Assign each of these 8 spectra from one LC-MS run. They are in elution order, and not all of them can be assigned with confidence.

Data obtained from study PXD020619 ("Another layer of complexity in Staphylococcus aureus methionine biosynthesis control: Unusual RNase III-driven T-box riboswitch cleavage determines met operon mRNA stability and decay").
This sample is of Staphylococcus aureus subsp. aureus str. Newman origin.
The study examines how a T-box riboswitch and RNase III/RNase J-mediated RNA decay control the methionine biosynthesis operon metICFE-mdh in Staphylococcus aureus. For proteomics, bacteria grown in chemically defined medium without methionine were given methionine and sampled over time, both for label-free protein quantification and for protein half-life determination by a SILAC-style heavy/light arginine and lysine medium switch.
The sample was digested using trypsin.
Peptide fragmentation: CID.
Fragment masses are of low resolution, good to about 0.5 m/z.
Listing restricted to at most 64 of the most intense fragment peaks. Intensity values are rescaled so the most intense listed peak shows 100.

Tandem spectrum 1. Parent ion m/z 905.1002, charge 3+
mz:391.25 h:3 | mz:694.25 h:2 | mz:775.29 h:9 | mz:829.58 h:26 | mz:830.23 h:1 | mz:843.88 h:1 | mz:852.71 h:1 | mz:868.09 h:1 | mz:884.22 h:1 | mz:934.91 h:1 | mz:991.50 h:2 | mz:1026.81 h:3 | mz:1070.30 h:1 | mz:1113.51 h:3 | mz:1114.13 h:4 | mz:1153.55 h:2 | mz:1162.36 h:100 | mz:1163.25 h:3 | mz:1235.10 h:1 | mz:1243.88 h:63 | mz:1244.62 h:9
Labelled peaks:
1026.81,y(18)++
1162.36,y(21)++
775.29,y(21)+++
1243.88,y(22)++
391.25,b(3)
829.58,y(22)+++ or b(8)-H2O
Top candidate: (cam)-GIYPSSANYTTDLHSLGQYVQEGR, outside chance

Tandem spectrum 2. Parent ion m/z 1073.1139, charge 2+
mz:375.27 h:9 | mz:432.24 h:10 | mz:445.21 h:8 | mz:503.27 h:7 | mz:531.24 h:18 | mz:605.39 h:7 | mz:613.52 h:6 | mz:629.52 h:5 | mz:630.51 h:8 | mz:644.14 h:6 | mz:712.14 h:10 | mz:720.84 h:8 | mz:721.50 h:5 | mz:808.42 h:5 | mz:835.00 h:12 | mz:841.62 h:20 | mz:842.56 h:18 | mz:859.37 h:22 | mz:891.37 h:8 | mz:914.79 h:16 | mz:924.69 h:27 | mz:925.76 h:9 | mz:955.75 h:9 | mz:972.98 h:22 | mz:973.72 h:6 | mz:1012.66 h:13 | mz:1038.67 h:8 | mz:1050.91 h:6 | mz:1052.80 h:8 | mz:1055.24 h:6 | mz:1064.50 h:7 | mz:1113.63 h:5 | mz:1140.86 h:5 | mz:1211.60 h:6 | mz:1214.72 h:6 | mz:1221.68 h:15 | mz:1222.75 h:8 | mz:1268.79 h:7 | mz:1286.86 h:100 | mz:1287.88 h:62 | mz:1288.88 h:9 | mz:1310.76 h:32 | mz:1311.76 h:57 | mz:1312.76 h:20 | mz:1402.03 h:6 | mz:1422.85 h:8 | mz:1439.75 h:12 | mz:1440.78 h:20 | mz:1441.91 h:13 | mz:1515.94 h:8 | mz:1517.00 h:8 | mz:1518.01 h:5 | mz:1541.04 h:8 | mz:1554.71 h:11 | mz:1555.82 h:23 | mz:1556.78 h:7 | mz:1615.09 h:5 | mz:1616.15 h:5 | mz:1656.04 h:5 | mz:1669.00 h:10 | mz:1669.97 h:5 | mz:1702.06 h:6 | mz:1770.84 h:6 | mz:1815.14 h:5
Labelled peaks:
445.21,y(5)
629.52,y(7)
924.69,y(10)
1052.80,y(11)
1286.86,y(13)
644.14,y(13)++
1515.94,y(15)
1615.09,y(16)
914.79,y(19)++
375.27,b(3)
432.24,b(4)
531.24,b(5)
630.51,b(6)
859.37,b(8)
1221.68,b(11)
1517.00,b(14)
1268.79,y(13)-H2O
503.27,a(5)
925.76,y(10) M+1
1222.75,b(11) M+1
1287.88,y(13) M+1
1518.01,b(14) M+1
1616.15,y(16) M+1
Top candidate: (cam)-FIGGVVNDPHKPVVAILGGAK, favoured

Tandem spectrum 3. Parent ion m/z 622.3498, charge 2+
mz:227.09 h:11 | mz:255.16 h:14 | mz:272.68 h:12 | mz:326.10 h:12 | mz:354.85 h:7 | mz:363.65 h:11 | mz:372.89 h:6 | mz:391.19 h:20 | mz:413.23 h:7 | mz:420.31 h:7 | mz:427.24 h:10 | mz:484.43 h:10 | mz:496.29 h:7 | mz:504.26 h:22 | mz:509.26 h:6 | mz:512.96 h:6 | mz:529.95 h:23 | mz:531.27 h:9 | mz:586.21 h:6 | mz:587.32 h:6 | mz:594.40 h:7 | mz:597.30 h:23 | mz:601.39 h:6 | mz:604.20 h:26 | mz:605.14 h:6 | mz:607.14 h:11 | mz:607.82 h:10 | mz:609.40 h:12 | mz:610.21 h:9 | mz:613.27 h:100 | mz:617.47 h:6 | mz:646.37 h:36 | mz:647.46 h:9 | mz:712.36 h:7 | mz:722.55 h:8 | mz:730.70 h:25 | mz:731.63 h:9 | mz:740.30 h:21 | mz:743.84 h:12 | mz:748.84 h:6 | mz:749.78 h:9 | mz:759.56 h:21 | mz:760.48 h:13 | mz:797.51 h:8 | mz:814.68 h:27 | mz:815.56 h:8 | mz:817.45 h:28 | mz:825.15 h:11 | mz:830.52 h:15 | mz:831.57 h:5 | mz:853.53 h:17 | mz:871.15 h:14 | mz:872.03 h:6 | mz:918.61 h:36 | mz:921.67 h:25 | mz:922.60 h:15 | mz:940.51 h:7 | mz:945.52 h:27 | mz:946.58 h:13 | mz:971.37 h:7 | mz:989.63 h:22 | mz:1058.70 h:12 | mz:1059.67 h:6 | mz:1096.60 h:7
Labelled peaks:
391.19,y(3)
504.26,y(4)
617.47,y(5)
817.45,y(7)
918.61,y(8)
989.63,y(9)
255.16,b(2)
326.10,b(3)
427.24,b(4)
740.30,b(7)
853.53,b(8)
940.51,b(9)
496.29,b(5)-H2O
609.40,b(6)-H2O
722.55,b(7)-H2O
227.09,a(2)
613.27,prec-H2O++
Top candidate: (+26)-DLATSLIISER, probable

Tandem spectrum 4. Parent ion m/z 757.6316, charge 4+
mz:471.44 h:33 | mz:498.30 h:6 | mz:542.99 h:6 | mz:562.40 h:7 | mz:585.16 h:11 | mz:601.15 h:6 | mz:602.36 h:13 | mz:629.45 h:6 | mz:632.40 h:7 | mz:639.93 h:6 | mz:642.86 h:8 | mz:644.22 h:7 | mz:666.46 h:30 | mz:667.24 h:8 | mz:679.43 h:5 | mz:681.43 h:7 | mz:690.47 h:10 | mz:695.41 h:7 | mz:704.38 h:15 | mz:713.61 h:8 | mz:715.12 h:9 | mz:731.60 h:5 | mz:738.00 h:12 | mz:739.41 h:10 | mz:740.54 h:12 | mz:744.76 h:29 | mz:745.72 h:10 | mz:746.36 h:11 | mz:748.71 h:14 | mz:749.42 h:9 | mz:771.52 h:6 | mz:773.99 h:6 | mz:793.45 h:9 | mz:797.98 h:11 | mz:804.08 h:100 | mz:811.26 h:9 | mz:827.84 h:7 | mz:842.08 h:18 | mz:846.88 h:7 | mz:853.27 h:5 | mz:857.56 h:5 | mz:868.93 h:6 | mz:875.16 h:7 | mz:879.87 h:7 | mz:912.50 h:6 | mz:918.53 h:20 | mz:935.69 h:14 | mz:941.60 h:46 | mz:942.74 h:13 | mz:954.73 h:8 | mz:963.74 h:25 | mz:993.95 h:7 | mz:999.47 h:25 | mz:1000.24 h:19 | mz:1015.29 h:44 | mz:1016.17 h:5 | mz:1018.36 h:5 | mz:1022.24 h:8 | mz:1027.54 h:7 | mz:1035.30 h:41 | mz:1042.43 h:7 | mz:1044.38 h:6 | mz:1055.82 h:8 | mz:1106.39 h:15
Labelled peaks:
632.40,y(5)
941.60,y(8)
471.44,y(8)++
793.45,y(14)++
935.69,y(16)++
1106.39,y(20)++
804.08,y(22)+++
715.12,b(6)
999.47,y(18)++ or b(18)-H2O++
942.74,y(8) M+1
Top candidate: QFNNNPTTIAGFHLDTDQ(deam)APVLDELKK, uncertain; alternatively QFN(deam)NNPTTIAGFHLDTDQAPVLDELKK, outside chance; alternatively Q(deam)FNNNPTTIAGFHLDTDQAPVLDELKK, outside chance; alternatively QFNN(deam)NPTTIAGFHLDTDQAPVLDELKK, outside chance

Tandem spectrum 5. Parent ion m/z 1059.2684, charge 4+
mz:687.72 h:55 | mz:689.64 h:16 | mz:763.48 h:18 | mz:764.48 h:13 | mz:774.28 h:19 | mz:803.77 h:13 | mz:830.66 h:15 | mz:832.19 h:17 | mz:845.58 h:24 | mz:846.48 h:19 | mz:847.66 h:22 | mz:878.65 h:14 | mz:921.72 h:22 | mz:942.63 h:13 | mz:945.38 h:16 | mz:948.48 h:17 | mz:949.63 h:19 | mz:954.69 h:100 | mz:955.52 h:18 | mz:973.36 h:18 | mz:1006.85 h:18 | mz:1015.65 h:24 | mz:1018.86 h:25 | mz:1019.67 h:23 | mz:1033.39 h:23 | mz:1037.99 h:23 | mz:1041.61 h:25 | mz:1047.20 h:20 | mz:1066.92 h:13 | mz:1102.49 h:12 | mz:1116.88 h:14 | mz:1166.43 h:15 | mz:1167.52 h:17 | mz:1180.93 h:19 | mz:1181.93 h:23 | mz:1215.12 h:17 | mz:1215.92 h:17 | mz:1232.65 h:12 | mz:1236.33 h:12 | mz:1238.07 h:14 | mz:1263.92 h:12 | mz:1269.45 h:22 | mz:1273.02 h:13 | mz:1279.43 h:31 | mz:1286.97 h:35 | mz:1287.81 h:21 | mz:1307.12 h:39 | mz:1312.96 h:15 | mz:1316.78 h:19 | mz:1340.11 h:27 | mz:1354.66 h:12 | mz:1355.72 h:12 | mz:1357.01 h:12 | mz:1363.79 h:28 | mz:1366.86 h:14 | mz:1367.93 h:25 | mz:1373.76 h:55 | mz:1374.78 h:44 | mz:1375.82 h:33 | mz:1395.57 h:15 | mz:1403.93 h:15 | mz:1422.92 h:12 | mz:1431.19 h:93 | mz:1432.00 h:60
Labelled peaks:
948.48,y(9)
1373.76,y(13)
687.72,y(13)++
1279.43,b(11)
1286.97,b(23)++
1395.57,b(25)++
1431.19,b(26)++
954.69,b(17)++ or b(26)+++
1374.78,y(13) M+1
Top candidate: HPDADKLN(deam)VC(cam)QVDIGEDEPVQIVC(cam)GAPNVDAGQYVIVAK, uncertain; alternatively HPDADKLNVC(cam)Q(deam)VDIGEDEPVQIVC(cam)GAPNVDAGQYVIVAK, outside chance

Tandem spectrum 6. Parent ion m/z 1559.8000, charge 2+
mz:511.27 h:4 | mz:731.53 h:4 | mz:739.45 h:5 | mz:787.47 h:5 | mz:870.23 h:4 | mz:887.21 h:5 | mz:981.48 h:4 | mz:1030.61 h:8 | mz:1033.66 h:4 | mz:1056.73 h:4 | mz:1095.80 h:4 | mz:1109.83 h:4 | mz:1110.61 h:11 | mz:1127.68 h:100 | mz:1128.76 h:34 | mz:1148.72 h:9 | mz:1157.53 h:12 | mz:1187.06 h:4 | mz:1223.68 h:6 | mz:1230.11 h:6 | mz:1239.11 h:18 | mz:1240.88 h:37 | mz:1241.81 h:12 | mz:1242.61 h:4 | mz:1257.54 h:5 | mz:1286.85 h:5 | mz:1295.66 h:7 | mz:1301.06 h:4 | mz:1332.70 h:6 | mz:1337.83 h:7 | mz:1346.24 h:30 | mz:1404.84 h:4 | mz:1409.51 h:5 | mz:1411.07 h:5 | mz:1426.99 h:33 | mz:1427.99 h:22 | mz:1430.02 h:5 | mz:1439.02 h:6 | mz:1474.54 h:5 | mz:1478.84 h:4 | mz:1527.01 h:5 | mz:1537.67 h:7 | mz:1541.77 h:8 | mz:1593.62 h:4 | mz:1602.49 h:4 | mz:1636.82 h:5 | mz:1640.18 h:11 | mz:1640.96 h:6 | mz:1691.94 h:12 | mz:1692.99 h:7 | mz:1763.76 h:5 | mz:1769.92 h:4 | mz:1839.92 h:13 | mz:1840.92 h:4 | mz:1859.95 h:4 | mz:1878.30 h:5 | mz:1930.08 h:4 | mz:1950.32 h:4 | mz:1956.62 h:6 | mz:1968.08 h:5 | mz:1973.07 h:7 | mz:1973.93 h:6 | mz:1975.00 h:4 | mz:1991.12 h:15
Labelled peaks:
731.53,y(6)
1241.81,y(10)
1527.01,y(12)
1769.92,y(14)
1157.53,y(19)++
1239.11,y(20)++
1346.24,y(22)++
1478.84,b(14)
1691.94,b(16)
1991.12,b(18)
1110.61,y(9)-H2O
1223.68,y(10)-H2O
1148.72,y(19)-H2O++
511.27,b(6)-H2O
787.47,b(8)-H2O
1332.70,b(13)-NH3
1859.95,b(17)-H2O
1973.07,b(18)-H2O
1242.61,y(10) M+1
1692.99,b(16) M+1
1973.93,b(18)-H2O M+1
Top candidate: VAAADTIYPFTQAENVWLPNK(cm)NDIIEK, outside chance

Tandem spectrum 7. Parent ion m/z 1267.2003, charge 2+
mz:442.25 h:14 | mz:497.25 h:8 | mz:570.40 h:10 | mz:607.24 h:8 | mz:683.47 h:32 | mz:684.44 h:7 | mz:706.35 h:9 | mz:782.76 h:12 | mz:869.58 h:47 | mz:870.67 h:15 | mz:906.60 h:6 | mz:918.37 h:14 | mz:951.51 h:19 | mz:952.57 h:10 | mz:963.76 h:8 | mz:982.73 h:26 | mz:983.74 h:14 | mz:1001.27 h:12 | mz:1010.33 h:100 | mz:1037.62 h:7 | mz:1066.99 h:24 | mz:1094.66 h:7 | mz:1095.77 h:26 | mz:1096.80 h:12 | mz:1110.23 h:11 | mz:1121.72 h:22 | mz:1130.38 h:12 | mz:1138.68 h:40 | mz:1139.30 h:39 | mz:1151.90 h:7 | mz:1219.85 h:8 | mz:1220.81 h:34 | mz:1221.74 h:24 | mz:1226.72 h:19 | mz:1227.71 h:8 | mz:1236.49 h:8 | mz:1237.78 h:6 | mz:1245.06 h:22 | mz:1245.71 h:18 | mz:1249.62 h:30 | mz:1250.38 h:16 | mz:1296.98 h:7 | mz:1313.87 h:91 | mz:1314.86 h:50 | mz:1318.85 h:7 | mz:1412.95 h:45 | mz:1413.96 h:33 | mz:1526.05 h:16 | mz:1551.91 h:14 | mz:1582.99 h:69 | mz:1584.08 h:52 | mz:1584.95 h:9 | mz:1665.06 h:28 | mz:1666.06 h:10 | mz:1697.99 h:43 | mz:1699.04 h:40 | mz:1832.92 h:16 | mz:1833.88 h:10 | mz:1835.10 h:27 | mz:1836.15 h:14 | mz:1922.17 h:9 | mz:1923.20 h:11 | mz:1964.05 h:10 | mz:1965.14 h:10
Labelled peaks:
442.25,y(4)
570.40,y(5)
683.47,y(6)
869.58,y(8)
982.73,y(9)
1095.77,y(10)
1226.72,y(11)
1313.87,y(12)
1412.95,y(13)
1526.05,y(14)
1582.99,y(15)
1697.99,y(16)
1835.10,y(17)
918.37,y(17)++
1922.17,y(18)
1010.33,y(19)++
1066.99,y(20)++
1110.23,y(21)++
1138.68,y(22)++
951.51,b(9)
1121.72,b(11)
1220.81,b(12)
1551.91,b(15)
1665.06,b(16)
1964.05,b(19)
1296.98,y(12)-NH3
1001.27,y(19)-H2O++
497.25,b(5)-H2O
1037.62,b(20)-H2O++
684.44,y(6) M+1
870.67,y(8) M+1
952.57,b(9) M+1
983.74,y(9) M+1
1096.80,y(10) M+1
1221.74,b(12) M+1
1227.71,y(11) M+1
1314.86,y(12) M+1
1413.96,y(13) M+1
1584.08,y(15) M+1
1666.06,b(16) M+1
1699.04,y(16) M+1
1836.15,y(17) M+1
1923.20,y(18) M+1
1965.14,b(19) M+1
Top candidate: (cam)-TVGSLPSHDGLVSMLLSVLQAPVR, favoured

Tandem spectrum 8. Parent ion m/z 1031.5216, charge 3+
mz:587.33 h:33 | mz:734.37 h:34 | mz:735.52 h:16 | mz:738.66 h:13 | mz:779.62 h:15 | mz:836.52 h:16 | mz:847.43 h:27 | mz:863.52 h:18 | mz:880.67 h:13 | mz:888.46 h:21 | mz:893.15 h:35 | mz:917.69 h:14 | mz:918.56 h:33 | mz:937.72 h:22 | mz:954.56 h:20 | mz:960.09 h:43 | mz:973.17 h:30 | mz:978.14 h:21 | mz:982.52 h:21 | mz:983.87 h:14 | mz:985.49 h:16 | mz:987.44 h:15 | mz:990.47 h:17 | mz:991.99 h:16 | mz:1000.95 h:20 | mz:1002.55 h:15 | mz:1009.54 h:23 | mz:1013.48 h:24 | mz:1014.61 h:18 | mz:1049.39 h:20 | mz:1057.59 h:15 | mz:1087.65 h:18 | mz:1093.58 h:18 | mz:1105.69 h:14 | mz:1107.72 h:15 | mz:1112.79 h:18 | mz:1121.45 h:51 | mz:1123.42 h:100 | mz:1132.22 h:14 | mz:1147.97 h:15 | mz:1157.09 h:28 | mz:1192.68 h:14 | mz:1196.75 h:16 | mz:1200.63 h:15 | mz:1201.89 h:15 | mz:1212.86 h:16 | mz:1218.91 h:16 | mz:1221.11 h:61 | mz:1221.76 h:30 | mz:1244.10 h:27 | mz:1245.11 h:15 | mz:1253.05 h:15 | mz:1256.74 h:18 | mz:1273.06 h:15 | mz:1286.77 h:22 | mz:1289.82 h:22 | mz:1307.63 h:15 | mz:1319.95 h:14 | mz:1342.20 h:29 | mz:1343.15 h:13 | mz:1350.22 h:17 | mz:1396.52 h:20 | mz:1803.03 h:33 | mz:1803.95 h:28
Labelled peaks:
587.33,y(6)
734.37,y(7)
847.43,y(8)
918.56,y(9)
888.46,b(10)
1002.55,b(11)
1200.63,b(13)
738.66,b(15)++
1803.03,b(18)
973.17,b(20)++
1087.65,b(22)++
1123.42,b(23)++
1253.05,b(25)++
1396.52,b(28)++
1093.58,y(21)-H2O++
1342.20,y(27)-H2O++
985.49,b(11)-NH3
836.52,b(17)-H2O++
893.15,b(18)-H2O++
1244.10,b(25)-H2O++
735.52,y(7) M+1
1803.95,b(18) M+1
Top candidate: GYAVGGGNVLNVVC(cam)DLTIAADNAIFGQTGPK isolated at M+1, probable